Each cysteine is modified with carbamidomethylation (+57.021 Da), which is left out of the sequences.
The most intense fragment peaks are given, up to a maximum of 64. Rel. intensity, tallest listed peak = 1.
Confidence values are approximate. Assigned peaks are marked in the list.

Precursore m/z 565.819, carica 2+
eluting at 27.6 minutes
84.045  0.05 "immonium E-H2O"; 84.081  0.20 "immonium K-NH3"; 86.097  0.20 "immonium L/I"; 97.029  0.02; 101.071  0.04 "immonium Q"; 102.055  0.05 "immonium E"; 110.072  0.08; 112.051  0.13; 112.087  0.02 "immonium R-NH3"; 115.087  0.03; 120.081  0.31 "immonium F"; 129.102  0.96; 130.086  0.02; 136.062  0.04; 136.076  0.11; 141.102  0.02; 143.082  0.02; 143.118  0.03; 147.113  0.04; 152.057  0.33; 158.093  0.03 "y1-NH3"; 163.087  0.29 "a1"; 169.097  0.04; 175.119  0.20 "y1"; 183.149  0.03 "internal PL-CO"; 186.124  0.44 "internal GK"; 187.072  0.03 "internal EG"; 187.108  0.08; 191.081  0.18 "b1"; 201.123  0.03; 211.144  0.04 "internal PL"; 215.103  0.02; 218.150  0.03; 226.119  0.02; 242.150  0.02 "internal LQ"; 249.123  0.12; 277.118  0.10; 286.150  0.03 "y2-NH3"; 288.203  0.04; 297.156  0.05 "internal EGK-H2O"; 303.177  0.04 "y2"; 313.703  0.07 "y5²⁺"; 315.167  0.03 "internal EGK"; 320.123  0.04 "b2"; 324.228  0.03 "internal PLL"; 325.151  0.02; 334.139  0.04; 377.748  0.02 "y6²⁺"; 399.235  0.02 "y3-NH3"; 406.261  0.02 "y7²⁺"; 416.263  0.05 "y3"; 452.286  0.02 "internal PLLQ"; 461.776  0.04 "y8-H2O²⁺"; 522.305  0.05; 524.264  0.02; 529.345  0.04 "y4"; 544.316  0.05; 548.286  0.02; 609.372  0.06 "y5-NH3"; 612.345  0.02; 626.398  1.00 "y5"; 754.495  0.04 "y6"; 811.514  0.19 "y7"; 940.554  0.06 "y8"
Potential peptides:
1. [Carbamyl]-FEGKPLLQR: 0.99
Mods: carbamylation on the N-terminus
Molecular formula: C51H83N15O14
Calculated monoisotopic mass: 1129.6244 Da
Protein: BolA-like protein 2 (BOLA2, Q9H3K6)
Precursor neutral mass: 1129.623 Da

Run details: Organism: Homo sapiens. Experimental condition: material: lung tissue; clinical group: lung squamous cell carcinoma tumor; method: label-free LC-MS/MS, Q Exactive, basic reversed-phase fractionation; fraction: bRPLC fraction 05. The digest was prepared with trypsin. Spectra were acquired by HCD fragmentation.